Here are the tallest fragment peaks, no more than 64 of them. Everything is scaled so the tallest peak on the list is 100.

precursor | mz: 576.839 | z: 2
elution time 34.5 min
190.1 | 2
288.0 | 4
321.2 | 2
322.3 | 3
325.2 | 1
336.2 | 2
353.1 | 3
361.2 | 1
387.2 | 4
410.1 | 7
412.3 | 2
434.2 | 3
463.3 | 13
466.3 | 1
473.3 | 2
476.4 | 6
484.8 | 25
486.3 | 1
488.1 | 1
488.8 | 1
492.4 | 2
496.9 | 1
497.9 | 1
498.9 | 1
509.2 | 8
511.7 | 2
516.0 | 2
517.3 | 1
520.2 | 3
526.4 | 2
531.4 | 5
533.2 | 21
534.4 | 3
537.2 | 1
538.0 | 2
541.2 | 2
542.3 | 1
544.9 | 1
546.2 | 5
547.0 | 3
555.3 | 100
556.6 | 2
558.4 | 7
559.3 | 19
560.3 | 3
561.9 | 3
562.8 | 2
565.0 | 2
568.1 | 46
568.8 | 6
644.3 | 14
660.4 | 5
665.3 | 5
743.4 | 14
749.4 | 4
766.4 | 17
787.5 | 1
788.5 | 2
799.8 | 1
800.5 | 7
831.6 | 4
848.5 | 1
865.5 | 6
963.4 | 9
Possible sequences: no confident match
Measured neutral mass: 1151.663 Da

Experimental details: Sample species: Bacillus subtilis subsp. subtilis str. 168. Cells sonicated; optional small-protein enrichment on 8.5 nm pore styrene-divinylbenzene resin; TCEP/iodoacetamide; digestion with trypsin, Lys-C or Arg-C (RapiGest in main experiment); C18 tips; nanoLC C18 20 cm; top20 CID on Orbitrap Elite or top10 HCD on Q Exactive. Proteolytic enzyme: trypsin. The technique used to fragment the peptides was CID. Fragments were measured at unit resolution, so match them within 0.5 m/z.